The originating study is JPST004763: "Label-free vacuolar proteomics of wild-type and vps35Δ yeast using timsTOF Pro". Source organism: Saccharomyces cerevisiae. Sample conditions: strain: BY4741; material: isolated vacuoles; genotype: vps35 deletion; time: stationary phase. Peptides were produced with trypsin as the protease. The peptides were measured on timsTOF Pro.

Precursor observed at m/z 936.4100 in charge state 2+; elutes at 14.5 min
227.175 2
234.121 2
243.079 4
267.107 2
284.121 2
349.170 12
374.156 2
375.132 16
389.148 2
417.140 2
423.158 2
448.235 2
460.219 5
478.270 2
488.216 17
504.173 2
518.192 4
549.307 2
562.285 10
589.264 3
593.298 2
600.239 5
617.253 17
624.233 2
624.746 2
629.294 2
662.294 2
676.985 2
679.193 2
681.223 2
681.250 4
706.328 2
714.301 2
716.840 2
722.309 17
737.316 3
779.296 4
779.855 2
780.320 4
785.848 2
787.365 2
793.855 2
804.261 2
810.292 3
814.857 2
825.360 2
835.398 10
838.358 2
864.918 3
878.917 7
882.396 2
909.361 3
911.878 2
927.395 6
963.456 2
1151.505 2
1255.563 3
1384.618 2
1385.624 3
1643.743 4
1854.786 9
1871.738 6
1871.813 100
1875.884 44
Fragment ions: 349.17 is y(3) +DSK | 448.24 is y(4) +V | 562.29 is y(5) +N | 722.31 is y(6) +C(+57.02) | 835.40 is y(7) +L | 963.46 is y(8) +Q | 1255.56 is y(10) +YE | 1384.62 is y(11) +E | 375.13 is b(3) +VC(+57.02)D | 488.22 is b(4) +I | 617.25 is b(5) +E | 780.32 is b(6) +Y | 909.36 is b(7) +E | 460.22 is a(4) | 589.26 is a(5) | 927.40 is prec-H2O++ | 1871.81 is prec | 389.15 is int. C(+57.02)DI | 518.19 is int. C(+57.02)DIE | 1385.62 is y(11) iso1
Possible peptides:
  VC(+57.02)DIEYEQLC(+57.02)NVDSK: near certain
Formula: C77H122N20O30S2
Precursor error: -1.2 ppm
Intensity explained: 60%
Bond coverage: 10 of 14
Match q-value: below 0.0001
Protein: L-asparaginase 1 (ASP1, P38986)
Residues whose order the peaks leave open: V1-D3, D13-K15